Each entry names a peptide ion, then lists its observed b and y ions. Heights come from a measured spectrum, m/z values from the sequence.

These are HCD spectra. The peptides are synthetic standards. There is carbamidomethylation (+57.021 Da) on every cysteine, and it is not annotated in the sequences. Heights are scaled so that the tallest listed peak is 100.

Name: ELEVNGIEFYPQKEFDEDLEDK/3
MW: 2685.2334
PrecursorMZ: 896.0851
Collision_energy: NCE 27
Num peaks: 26
147.113 9 y1
243.134 40 b2
262.140 24 y2
372.177 40 b3
391.182 6 y3
471.245 5 b4
504.266 13 y4
619.293 9 y5
746.844 67 y12^2+
748.336 17 y6
828.375 27 y13^2+
863.363 8 y7
901.910 19 y14^2+
966.431 50 y15^2+
1010.431 16 y8
1022.973 17 y16^2+
1051.484 67 y17^2+
1108.505 100 y18^2+
1139.474 18 y9
1158.039 47 y19^2+
1222.561 35 y20^2+
1267.569 15 y10
1492.680 65 y12
1655.744 10 y13
1802.812 4 y14
1931.854 4 y15

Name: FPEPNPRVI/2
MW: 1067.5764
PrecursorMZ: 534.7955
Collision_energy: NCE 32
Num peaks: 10
132.102 2 y1
245.128 17 b2
348.214 17 y6^2+
374.171 12 b3
461.261 17 y8^2+
484.324 13 y4
598.367 4 y5
695.420 100 y6
824.462 23 y7
921.515 9 y8

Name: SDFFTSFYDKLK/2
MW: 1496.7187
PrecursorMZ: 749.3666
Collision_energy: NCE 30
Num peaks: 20
147.113 12 y1
203.066 17 b2
260.197 8 y2
350.135 64 b3
388.292 14 y3
497.203 9 b4
501.269 7 y8^2+
503.319 10 y4
574.803 18 y9^2+
598.251 6 b5
648.337 34 y10^2+
666.382 19 y5
685.283 2 b6
705.851 5 y11^2+
813.451 23 y6
900.483 61 y7
1001.530 100 y8
1148.599 48 y9
1295.667 8 y10
1351.620 5 b11

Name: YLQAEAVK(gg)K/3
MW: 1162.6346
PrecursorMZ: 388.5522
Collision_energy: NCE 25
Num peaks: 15
147.113 17 y1
277.155 37 b2
280.182 5 y4^2+
380.222 3 y6^2+
389.251 100 y2
405.213 31 b3
444.251 5 y7^2+
476.250 26 b4
488.319 45 y3
500.793 11 y8^2+
559.356 62 y4
605.293 15 b5
676.330 11 b6
688.399 23 y5
759.436 32 y6

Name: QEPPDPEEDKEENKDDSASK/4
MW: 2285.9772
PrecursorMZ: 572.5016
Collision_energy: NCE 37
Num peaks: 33
147.113 35 y1
234.145 45 y2
258.108 34 b2
305.182 16 y3
355.161 9 b3
375.685 3 y7^2+
392.214 45 y4
432.707 10 y8^2+
455.876 7 y12^3+
507.241 29 y5
561.749 9 y10^2+
567.241 9 b5
574.255 72 y15^3+
612.597 3 y16^3+
622.268 56 y6
625.797 18 y11^2+
644.948 18 y17^3+
664.294 3 b6
677.299 54 y18^3+
683.310 21 y12^2+
714.298 7 b19^3+
747.831 26 y13^2+
750.363 16 y7
812.353 27 y14^2+
860.879 100 y15^2+
864.406 20 y8
918.393 18 y16^2+
922.379 4 b8
966.919 16 y17^2+
993.448 16 y9
1122.491 16 y10
1250.586 3 y11
1365.613 3 y12

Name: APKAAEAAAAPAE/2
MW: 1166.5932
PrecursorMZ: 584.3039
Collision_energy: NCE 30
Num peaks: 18
148.060 5 y1
169.097 23 b2
219.098 7 y2
297.192 2 b3
316.150 100 y3
355.695 3 b8^2+
368.229 3 b4
387.187 10 y4
391.214 9 b9^2+
426.732 5 b10^2+
439.266 5 b5
475.259 3 b11^2+
568.309 4 b6
639.346 7 b7
710.383 11 b8
781.420 20 b9
852.457 61 b10
1020.547 2 b12

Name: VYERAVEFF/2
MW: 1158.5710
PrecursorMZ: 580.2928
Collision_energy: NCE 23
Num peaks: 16
166.086 53 y1
263.139 8 b2
313.155 50 y2
359.698 1 b6^2+
424.219 12 b7^2+
442.197 7 y3
497.753 16 b8^2+
530.759 2 y8^2+
548.283 3 b4
619.320 4 b5
718.388 32 b6
768.404 4 y6
847.431 100 b7
897.446 25 y7
994.499 71 b8
1060.510 10 y8

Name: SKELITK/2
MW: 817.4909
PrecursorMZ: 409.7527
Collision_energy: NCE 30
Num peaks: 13
147.113 36 y1
216.134 32 b2
248.160 81 y2
336.700 2 b6^2+
345.177 16 b3
361.245 24 y3
366.237 19 y6^2+
458.261 17 b4
474.329 26 y4
571.345 8 b5
603.371 100 y5
672.393 3 b6
731.466 4 y6

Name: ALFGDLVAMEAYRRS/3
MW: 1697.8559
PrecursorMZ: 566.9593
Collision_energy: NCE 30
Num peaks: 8
185.128 17 b2
492.240 7 y8^2+
541.774 9 y9^2+
598.316 15 y10^2+
655.830 12 y11^2+
684.340 54 y12^2+
757.875 100 y13^2+
814.417 2 y14^2+

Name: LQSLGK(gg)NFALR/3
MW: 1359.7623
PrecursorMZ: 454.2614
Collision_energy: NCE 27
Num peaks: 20
175.119 30 y1
242.150 73 b2
253.658 3 y4^2+
288.203 36 y2
329.182 16 b3
359.240 100 y3
428.238 3 b7^2+
431.748 20 y6^2+
442.266 4 b4
460.259 55 y7^2+
499.287 5 b5
506.309 70 y4
516.801 20 y8^2+
560.317 66 y9^2+
620.352 100 y5
624.346 11 y10^2+
741.425 5 b6
862.489 15 y6
919.511 66 y7
1032.595 4 y8

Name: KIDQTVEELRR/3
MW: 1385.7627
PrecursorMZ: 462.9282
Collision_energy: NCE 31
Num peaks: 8
175.119 7 y1
222.656 2 y3^2+
242.186 3 b2
357.213 2 b3
444.304 2 y3
515.786 41 y8^2+
573.299 100 y9^2+
629.841 92 y10^2+

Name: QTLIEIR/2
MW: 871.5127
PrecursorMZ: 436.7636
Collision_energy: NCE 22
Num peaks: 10
175.119 9 y1
230.114 11 b2
265.668 6 y4^2+
288.203 34 y2
322.211 13 y5^2+
343.198 3 b3
417.246 100 y3
530.330 49 y4
643.414 37 y5
744.461 7 y6

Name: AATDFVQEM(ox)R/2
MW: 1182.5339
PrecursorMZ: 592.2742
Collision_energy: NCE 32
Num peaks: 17
143.081 54 b2
175.119 12 y1
244.129 18 b3
322.154 20 y2
339.666 4 y5^2+
359.156 16 b4
413.200 11 y6^2+
451.197 31 y3
506.225 9 b5
521.237 3 y8^2+
579.255 100 y4
605.293 3 b6
678.324 70 y5
825.392 45 y6
940.419 31 y7
1041.467 19 y8
1112.504 1 y9